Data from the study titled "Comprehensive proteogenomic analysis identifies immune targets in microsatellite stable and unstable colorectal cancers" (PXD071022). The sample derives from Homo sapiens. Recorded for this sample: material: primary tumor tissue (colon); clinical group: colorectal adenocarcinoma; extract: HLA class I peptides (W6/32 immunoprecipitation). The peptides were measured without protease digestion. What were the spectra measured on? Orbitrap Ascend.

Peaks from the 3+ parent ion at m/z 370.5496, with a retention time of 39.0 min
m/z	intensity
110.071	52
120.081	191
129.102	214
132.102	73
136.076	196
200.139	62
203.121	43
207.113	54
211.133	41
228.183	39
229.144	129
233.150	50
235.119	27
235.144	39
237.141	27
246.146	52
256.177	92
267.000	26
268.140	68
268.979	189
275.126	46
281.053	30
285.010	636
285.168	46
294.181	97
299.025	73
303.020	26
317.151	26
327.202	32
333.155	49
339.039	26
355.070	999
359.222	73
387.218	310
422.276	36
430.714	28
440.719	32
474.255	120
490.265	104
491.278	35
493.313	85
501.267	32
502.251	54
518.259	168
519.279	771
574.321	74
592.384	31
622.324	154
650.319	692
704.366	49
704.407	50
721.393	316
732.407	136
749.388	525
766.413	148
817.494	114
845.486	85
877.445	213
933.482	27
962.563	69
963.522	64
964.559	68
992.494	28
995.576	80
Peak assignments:
- y2, 294.181
- y3, 422.276
- y4, 493.313
- y5, 592.384
- b2, 256.177
- b3, 387.218
- b4, 518.259
- b2-NH3 2+, 120.081
- a2, 228.183
- a3, 359.222
- a4, 490.265
Best match: RVMMVAKKF (0.90)
Molecular formula: C50H88N14O10S2; Calculated mass: 1108.6249 Da; Share of listed intensity explained: 14%; Bond coverage: 6 of 8; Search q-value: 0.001; Species: Homo sapiens; Precursor neutral mass: 1108.627 Da